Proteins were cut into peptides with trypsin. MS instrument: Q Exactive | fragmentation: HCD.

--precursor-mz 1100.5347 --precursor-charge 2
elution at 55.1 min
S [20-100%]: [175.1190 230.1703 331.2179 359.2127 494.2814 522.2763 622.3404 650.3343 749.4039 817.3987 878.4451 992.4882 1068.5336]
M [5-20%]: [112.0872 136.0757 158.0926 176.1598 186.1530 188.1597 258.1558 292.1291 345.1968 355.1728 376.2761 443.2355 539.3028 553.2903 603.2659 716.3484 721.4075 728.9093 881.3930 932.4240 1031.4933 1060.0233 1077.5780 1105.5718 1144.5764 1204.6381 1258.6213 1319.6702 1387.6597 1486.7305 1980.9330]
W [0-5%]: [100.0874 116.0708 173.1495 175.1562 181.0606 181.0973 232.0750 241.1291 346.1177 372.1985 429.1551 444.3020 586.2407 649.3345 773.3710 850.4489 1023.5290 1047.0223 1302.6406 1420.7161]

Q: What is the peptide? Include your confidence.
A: [+229.1629]-EYQVENIVDTLC[+57.0215]ANM[+15.9949]R (prob. 0.99)

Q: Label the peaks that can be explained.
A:
112.0872  imm. R-NH3
136.0757  imm. Y
158.0926  y1-NH3
175.1190  y1
230.1703  tag ion
232.0750  int(C[+57.0215]A)
258.1558  y2-CH4SO
292.1291  int(YQ)
331.2179  a1
346.1177  int(C[+57.0215]AN)
359.2127  b1
372.1985  y3-CH4SO
443.2355  y4-CH4SO
494.2814  a2
522.2763  b2
603.2659  y5-CH4SO
622.3404  a3
650.3343  b3
716.3484  y6-CH4SO
721.4075  a4
749.4039  b4
817.3987  y7-CH4SO
850.4489  a5
878.4451  b5
881.3930  y7
932.4240  y8-CH4SO
992.4882  b6
1031.4933  y9-CH4SO
1068.5336  p-CH4SO^2+
1077.5780  a7
1105.5718  b7
1144.5764  y10-CH4SO
1204.6381  b8
1258.6213  y11-CH4SO
1302.6406  b9-NH3
1319.6702  b9
1387.6597  y12-CH4SO
1420.7161  b10
1486.7305  y13-CH4SO

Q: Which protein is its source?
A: Cullin-associated NEDD8-dissociated protein 2 (Cand2, Q6ZQ73), residues 81 to 96.